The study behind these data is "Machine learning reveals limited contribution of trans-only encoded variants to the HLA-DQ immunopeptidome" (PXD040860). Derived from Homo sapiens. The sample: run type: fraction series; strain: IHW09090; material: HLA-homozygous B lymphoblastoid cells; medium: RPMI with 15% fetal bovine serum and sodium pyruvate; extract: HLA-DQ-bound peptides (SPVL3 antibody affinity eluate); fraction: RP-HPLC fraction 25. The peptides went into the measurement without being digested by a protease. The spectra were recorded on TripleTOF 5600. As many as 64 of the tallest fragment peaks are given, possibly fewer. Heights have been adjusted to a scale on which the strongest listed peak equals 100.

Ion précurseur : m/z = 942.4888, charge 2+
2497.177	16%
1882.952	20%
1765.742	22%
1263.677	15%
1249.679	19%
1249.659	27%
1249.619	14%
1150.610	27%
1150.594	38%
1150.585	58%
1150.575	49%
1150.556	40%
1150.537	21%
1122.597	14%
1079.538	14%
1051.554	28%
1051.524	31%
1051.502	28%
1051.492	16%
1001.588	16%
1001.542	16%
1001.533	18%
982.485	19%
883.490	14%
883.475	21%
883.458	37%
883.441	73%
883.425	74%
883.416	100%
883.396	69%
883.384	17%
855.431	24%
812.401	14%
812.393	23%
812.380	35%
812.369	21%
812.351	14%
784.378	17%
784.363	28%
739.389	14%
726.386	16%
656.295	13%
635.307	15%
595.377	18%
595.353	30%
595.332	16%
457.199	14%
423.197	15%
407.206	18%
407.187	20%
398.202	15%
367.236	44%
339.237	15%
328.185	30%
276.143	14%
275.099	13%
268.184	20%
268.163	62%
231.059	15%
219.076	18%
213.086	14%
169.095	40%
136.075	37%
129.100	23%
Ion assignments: y4 = 407.187 | y6 +ID = 635.307 | y10 = 1001.533 | b2 +AP = 169.095 | b8 = 784.363 | b9 +V = 883.416 | b11 +PA = 1051.502 | b12 +V = 1150.575 | b13 +V = 1249.659 | b15(2+) +ID = 739.389 | a9 = 855.431
Proposed peptide: APKGDEEGVPAVVIDMSGL, probability 0.90
Chemical formula: C81H134N20O29S
Protein's organism: Homo sapiens
Order taken from the database: A1-P2, K3-G8, P10-A11, I14-D15, M16-L19